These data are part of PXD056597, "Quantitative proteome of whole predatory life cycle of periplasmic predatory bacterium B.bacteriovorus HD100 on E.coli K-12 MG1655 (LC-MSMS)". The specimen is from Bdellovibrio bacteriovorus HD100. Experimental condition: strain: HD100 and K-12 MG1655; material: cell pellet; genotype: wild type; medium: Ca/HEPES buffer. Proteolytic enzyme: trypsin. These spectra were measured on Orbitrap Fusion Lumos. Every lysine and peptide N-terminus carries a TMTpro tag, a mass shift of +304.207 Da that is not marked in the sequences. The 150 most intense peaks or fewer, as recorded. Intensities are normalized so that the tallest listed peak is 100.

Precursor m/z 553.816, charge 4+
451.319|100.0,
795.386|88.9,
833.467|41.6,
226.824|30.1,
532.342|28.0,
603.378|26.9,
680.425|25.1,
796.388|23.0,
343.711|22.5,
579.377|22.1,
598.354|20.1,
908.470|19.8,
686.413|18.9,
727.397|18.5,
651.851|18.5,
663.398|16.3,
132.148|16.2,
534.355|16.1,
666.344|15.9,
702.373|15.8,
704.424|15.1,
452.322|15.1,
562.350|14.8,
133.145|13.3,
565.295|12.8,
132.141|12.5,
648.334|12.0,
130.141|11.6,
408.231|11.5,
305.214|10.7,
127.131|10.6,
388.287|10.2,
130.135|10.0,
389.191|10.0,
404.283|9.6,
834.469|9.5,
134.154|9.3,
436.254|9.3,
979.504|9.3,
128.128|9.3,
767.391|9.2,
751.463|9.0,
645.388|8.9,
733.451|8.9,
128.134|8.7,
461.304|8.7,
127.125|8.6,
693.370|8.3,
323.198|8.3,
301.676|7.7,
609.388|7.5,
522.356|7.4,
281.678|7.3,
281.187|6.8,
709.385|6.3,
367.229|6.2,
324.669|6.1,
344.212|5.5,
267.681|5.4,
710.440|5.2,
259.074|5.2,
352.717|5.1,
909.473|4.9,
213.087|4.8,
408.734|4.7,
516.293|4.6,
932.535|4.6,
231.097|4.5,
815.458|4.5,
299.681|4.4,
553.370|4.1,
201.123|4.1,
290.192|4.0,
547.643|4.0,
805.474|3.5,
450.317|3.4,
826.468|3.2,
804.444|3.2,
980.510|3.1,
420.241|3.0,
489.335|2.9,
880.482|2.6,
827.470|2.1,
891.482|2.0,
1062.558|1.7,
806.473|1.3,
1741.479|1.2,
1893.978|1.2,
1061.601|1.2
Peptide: DIRDVQVGDTVTSAK
ID confidence: near certain, 99%
Mods: only the fixed ones; Chemical formula: C82[13C]14H164N22[15N]4O32; Explained intensity: 29%; Backbone bonds with an ion: 9 of 14; Source protein: Elongation factor 4 (lepA, P60930); Residues: 266-280; Protein's organism: Bdellovibrio bacteriovorus; Neutral mass: 2211.235 Da
Ion assignments: 451.32 y1+, 522.36 y2+, 609.39 y3+, 710.44 y4+, 420.24 b1+, 804.44 b4+, 516.29 b6++, 651.85 b9++, 702.37 b10++, 693.37 b10-H2O++, 305.21 cleaved tag, 127.13 reporter ion, 127.13 reporter ion, 128.13 reporter ion, 128.13 reporter ion, 130.14 reporter ion, 130.14 reporter ion, 132.14 reporter ion, 132.15 reporter ion, 133.15 reporter ion, 134.15 reporter ion, 452.32 y1+ 13C
Probable second peptide in the scan: VGAATEVEM[Oxidation]K/3 at m/z 553.65, with 461.30 b2+, 532.34 b3+, 598.35 y2+, 603.38 b4+, 704.42 b5+, 727.40 y3+, 826.47 y4+, 833.47 b6+, 932.54 b7+